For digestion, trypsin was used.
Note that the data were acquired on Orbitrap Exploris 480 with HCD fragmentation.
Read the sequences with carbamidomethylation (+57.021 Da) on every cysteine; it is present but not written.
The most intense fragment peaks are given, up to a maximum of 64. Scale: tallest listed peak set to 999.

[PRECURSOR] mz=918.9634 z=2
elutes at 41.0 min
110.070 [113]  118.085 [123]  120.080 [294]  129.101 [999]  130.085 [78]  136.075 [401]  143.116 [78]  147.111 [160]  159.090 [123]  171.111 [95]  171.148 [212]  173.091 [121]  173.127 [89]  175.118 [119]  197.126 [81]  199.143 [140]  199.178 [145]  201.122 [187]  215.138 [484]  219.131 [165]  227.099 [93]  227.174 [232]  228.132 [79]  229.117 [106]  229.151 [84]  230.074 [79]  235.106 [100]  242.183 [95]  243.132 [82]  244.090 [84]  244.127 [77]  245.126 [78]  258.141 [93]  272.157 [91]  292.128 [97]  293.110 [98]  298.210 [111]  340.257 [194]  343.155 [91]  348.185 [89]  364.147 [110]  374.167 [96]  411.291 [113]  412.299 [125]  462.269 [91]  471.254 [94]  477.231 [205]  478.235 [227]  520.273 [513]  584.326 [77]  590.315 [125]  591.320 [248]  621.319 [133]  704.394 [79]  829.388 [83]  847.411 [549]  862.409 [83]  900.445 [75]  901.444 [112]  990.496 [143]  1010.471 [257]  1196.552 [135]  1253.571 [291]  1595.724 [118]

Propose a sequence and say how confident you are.
IKNDLGWYPETPFEK
Confidence: confident, 99%

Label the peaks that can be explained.
120.080 -> imm(F) | 129.101 -> y1-H2O | 130.085 -> y1-NH3 | 136.075 -> imm(Y) | 147.111 -> y1 | 159.090 -> imm(W) | 242.183 -> b2 | 258.141 -> y2-H2O | 343.155 -> int. NDL | 374.167 -> int. PFE | 471.254 -> b4 | 520.273 -> y4 | 621.319 -> y5 | 847.411 -> y7 | 862.409 -> y14 2+ | 990.496 -> b8 | 1010.471 -> y8 | 1196.552 -> y9 | 1253.571 -> y10 | 1595.724 -> y13

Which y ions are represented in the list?
y1, y4, y5, y7, y8, y9, y10, y13 and y14.

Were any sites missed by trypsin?
1, on the C-terminal side of K2.

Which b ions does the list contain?
b2, b4 and b8.